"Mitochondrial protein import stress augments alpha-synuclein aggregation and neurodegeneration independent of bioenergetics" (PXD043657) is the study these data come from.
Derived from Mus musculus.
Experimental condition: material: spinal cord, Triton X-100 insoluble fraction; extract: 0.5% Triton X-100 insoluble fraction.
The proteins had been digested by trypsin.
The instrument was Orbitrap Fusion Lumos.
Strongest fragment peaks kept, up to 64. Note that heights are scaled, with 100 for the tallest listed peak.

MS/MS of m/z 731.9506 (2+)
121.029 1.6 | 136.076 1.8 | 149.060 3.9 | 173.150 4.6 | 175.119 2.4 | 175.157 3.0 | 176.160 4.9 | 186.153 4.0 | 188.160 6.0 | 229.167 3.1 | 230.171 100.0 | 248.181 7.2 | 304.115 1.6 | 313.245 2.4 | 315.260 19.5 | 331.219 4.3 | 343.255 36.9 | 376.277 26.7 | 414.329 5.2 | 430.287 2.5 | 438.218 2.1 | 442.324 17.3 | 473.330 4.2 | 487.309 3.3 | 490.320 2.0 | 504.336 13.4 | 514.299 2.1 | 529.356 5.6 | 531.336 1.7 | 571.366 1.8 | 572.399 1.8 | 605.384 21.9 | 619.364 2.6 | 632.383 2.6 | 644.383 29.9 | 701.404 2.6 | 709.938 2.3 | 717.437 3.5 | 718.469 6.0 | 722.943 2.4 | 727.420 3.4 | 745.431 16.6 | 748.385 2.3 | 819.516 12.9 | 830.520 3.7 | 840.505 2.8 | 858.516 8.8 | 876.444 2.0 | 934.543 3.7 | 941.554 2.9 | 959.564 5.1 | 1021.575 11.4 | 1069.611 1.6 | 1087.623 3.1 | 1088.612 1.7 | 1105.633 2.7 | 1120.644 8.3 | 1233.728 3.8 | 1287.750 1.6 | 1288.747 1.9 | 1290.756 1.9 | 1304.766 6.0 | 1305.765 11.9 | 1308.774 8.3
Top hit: (+229.16)-LVSDTITQK(+229.16) (prob. 0.99)
Modified residues: a TMT 6/10/11-plex tag on the N-terminus and a TMT 6/10/11-plex tag on K9; Intensity explained: 76%; Species: Mus musculus; Measured neutral mass: 1461.887 Da; Order not shown by the fragments: none
Matched peaks: {"intact tag": 230.171, "int SDT": 304.115, "a1": 315.260, "b1": 343.255, "y1": 376.277, "a2": 414.329, "b2": 442.324, "y2-NH3": 487.309, "y2": 504.336, "b3": 529.356, "y3": 605.384, "b4": 644.383, "a5": 717.437, "y4": 718.469, "p-H2O(2+)": 722.943, "b5-H2O": 727.420, "b5": 745.431, "y5": 819.516, "a6": 830.520, "b6-H2O": 840.505, "b6": 858.516, "y6": 934.543, "b7-H2O": 941.554, "b7": 959.564, "y7": 1021.575, "b8-H2O": 1069.611, "b8": 1087.623, "y8": 1120.644}